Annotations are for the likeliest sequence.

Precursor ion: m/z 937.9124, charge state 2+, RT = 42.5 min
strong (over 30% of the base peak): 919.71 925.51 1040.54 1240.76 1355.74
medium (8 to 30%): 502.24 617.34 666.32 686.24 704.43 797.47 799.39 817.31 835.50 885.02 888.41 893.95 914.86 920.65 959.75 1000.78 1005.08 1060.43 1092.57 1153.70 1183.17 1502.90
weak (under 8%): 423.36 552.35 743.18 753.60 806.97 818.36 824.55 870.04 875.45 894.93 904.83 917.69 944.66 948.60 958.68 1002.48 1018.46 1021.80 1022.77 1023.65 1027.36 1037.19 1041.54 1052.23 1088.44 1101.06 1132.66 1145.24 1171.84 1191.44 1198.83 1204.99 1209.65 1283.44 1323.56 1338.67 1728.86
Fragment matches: y3 +YLK 423.36, y4 +E 552.35, y5 +N 666.32, y6 +M 797.47, y7 +Q 925.51, y8 +D 1040.54, y9 +I 1153.70, y10 +S 1240.76, y11 +D 1355.74, y12 +F 1502.90, b8 835.50, b11 +DQM 1209.65, b12 +N 1323.56, y8-NH3 1023.65, y11-NH3 1338.67, y14-H2O++ 806.97, b5-H2O 502.24, b6-H2O 617.34, b7-H2O 704.43, b8-H2O 817.31, b10-H2O 1060.43, b8-H2O M+1 818.36, y8 M+1 1041.54
Peptide: EDGAFDSIDQMNEYLK
Confidence in the match: 99%
Modified residues: none; Elemental formula: C80H119N19O31S; Calculated mass: 1873.8040 Da; Mass error: +3.3 ppm; Cleavages seen: 10 of 15; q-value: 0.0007; From protein: 46 kDa surface antigen (p46, P0C0J8); Protein's organism: Mesomycoplasma hyopneumoniae; Observed mass: 1873.810 Da; Order not fixed by the main ion series: E1-A4, Y14-K16

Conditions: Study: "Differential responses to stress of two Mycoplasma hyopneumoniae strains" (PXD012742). The study covers Mesomycoplasma hyopneumoniae J and Mesomycoplasma hyopneumoniae 7448. Sample conditions: strain: 7448; treatment: control (no stress). Protease used: trypsin. Setup: LTQ Orbitrap Elite, CID. MS2 resolution: low (0.5 m/z tolerance).